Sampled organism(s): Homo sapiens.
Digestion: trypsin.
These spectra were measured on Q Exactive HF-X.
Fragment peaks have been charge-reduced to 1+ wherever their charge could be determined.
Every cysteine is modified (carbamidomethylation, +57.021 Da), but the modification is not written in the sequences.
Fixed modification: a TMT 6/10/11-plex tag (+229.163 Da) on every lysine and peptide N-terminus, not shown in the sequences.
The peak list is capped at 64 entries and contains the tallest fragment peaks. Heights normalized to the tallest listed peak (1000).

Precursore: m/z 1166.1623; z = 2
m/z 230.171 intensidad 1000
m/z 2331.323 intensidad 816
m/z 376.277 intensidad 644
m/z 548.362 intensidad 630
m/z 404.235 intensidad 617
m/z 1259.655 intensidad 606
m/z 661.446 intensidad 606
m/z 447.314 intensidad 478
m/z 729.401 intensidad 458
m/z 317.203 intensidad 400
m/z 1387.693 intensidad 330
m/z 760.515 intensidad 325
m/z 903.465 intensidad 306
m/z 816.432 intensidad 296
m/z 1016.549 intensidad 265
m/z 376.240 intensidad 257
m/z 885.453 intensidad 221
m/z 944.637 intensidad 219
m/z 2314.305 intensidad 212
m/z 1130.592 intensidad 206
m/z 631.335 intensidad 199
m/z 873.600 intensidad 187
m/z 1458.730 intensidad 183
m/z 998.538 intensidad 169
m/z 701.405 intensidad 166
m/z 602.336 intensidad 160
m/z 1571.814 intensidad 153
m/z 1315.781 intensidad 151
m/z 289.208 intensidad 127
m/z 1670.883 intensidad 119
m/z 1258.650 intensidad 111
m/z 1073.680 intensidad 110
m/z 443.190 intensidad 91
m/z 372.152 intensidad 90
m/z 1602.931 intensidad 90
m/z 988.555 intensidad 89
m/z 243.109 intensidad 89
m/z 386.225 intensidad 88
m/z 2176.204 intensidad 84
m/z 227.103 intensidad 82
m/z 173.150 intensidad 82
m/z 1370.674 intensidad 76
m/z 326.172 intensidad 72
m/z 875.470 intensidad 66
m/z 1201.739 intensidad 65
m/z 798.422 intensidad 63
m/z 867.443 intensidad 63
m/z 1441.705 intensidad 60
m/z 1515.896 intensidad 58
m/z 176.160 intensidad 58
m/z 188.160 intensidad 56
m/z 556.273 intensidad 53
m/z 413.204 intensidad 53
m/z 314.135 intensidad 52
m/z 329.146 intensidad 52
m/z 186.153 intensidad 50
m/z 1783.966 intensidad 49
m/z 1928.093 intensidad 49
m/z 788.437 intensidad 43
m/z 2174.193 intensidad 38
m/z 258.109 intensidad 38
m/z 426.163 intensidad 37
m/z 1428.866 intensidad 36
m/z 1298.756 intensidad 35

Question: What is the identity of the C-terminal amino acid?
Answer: Lysine (K)

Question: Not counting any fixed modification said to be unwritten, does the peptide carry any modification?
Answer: No modification to report.

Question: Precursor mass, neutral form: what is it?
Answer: 2330.310 Da, which is the difference m/z − 1.00728 multiplied by 2.

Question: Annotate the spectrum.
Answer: 376.277 y1+, 447.314 y2+, 548.362 y3+, 661.446 y4+, 760.515 y5+, 873.600 y6+, 944.637 y7+, 1073.680 y8+, 1201.739 y9+, 1315.781 y10+, 1428.866 y11+, 1515.896 y12+, 1602.931 y13+, 1928.093 y16+, 317.203 b1+, 404.235 b2+, 729.401 b5+, 816.432 b6+, 903.465 b7+, 1016.549 b8+, 1130.592 b9+, 1258.650 b10+, 1387.693 b11+, 1458.730 b12+, 1571.814 b13+, 1670.883 b14+, 1783.966 b15+, 1298.756 y10-NH3+, 386.225 b2-H2O+, 798.422 b6-H2O+, 885.453 b7-H2O+, 998.538 b8-H2O+, 1370.674 b11-NH3+, 1441.705 b12-NH3+, 289.208 a1+, 376.240 a2+, 701.405 a5+, 788.437 a6+, 875.470 a7+, 988.555 a8+, 2331.323 parent+, 227.103 PE internal, 243.109 NQ internal, 258.109 QE internal, 314.135 SPE internal, 326.172 PEV internal, 329.146 QEA internal, 372.152 NQE internal, 413.204 SPEV internal, 443.190 NQEA internal, 230.171 tag ion

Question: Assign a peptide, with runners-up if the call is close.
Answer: {"SSPEVSSINQEALVLTAK": 0.99}

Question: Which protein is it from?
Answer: Chromatin accessibility complex protein 1 (CHRAC1, Q9NRG0), residues 30 to 47.

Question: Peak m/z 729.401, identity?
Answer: m/z 729.401 represents b5+, namely the first 5 residues (SSPEV), charge 1+.